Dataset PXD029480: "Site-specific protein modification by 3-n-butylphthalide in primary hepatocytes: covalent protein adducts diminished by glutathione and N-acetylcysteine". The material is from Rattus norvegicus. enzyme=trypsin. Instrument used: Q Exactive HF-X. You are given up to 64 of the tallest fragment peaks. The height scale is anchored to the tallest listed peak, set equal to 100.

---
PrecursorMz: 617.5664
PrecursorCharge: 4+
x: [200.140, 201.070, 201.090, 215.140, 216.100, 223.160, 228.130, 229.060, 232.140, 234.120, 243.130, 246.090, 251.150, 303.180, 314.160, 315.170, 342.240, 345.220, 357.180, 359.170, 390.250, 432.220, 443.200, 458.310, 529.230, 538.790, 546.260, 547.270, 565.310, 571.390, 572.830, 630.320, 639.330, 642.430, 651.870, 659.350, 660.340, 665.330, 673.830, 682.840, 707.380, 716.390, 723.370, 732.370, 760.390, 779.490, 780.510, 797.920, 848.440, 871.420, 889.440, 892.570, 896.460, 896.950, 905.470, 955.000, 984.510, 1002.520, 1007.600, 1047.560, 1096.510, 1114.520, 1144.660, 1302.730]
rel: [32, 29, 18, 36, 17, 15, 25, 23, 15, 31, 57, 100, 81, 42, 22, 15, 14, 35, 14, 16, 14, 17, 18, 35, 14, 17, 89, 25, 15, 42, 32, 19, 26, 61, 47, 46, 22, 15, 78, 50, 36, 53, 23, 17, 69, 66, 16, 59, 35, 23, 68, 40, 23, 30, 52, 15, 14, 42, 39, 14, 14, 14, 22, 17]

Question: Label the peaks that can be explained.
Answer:
internal-NT 216.100
b2-NH3 229.060
y2 232.140
b2 246.090
internal-IH 251.150
y3 345.220
internal-NLE 357.180
b3 359.170
y7(2+) 390.250
y4 458.310
y5 571.390
y10(2+) 572.830
y6 642.430
y12(2+) 651.870
y13-H2O(2+) 707.380
y13(2+) 716.390
y7 779.490
y14(2+) 797.920
y15(2+) 848.440
y8 892.570
y16-H2O(2+) 896.460
y16-NH3(2+) 896.950
y16(2+) 905.470
y17(2+) 955.000
y9 1007.600
y10 1144.660
y12 1302.730

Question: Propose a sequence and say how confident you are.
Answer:
#1 MNLEAVNTYEGTHDIHALILGR: 99%

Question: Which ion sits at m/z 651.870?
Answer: The peak at m/z 651.870 comes from y12(2+), that is, the last 12 residues (GTHDIHALILGR), charge 2+.